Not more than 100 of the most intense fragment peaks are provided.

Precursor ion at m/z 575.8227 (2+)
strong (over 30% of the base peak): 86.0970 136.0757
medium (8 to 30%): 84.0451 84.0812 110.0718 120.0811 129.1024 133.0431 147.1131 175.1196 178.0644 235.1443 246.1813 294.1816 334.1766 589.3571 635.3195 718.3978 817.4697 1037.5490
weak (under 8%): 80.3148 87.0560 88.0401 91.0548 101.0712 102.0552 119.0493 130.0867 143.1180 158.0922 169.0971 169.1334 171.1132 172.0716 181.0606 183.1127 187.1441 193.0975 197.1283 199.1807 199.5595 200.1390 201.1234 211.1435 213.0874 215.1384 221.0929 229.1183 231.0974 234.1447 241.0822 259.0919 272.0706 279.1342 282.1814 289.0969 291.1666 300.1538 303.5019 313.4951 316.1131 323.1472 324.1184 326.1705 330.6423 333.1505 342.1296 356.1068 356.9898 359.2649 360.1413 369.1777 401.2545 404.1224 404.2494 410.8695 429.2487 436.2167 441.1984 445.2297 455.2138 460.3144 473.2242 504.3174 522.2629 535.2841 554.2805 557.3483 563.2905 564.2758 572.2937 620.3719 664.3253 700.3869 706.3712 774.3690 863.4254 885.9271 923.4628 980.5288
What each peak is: y1 +K = 147.1131, y2 +V = 246.1813, y3 +I = 359.2649, y4 +T = 460.3144, y5 +E = 589.3571, y6 +E = 718.3978, y7 +V = 817.4697, y8 +Y = 980.5288, y9 +G = 1037.5490, b2 +LG = 171.1132, b3 +Y = 334.1766, y1-H2O = 129.1024, y1-NH3 = 130.0867, y6-H2O = 700.3869, b7-H2O = 774.3690, a2 = 143.1180, TI-CO internal = 187.1441, GY-CO internal = 193.0975, TI-H2O internal = 197.1283, VE-CO internal = 201.1234, ET-H2O internal = 213.0874, TI internal = 215.1384, GY internal = 221.0929, VE internal = 229.1183, ET internal = 231.0974, EE-H2O internal = 241.0822, EE internal = 259.0919, EET-H2O internal = 342.1296, EET internal = 360.1413, EETI internal = 473.2242, Imm-E-H2O = 84.0451, Imm-K-NH3 = 84.0812, Imm-L/I = 86.0970, Imm-E = 102.0552, Imm-Y = 136.0757
Sequence: LGYVEETIVK
Match probability: 0.99
Modified residues: none | Molecular formula: C53H87N11O17 | Calculated mass: 1149.6281 Da | Error: +2.4 ppm | Bond coverage: 9 of 9 | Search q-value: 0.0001

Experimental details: Biological source: Schistosoma mansoni. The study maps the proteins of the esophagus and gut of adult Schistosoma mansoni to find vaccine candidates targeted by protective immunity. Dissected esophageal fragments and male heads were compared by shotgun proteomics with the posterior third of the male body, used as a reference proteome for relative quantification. Recorded for this sample: material: esophageal fragment; time: adult, 45 days after mouse infection. enzyme=trypsin.